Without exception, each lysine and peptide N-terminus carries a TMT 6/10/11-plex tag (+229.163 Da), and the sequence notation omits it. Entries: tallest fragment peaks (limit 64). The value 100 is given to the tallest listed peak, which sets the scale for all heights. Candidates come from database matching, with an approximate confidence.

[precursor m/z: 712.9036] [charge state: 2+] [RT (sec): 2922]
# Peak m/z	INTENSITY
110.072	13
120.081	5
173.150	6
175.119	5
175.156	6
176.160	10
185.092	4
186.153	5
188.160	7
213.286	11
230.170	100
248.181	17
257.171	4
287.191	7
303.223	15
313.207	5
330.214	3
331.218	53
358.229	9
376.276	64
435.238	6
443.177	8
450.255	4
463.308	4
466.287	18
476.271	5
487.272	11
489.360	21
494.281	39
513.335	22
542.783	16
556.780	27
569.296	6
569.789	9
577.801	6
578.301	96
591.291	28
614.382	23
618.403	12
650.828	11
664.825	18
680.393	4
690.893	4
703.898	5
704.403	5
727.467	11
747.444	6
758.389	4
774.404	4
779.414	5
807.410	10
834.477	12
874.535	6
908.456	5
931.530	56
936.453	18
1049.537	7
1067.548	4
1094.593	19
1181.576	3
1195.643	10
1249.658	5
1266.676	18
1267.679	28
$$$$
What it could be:
1. TYPSEEIK | very high
Modifications: only the fixed ones; Mass error: -2.7 ppm; Cleavages seen: 7 of 7; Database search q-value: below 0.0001; Protein: Cardiomyopathy-associated protein 5 (CMYA5, A0A3Q2HGQ7); Residues: 2299-2306; Taxon: Equus caballus
Ion assignments: [(230.170, "intact tag"), (303.223, "a1"), (331.218, "b1"), (376.276, "y1"), (443.177, "internal PSEE"), (466.287, "a2"), (476.271, "b2-18"), (489.360, "y2"), (494.281, "b2"), (618.403, "y3"), (703.898, "precursor-18^2"), (704.403, "precursor-18^2 13C"), (747.444, "y4"), (779.414, "a5"), (807.410, "b5"), (834.477, "y5"), (908.456, "a6"), (931.530, "y6"), (936.453, "b6"), (1049.537, "b7"), (1094.593, "y7")]

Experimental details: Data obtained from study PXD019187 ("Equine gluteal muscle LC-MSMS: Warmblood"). Sampled organism(s): Equus caballus. Sample conditions: strain: Warmblood; material: gluteus medius muscle; mixed groups: myofibrillar myopathy and control horses in one TMT10 set; extract: RIPA buffer protein extract, tryptic peptides. The enzyme used for digestion was trypsin. Mass spectrometer: Q Exactive HF.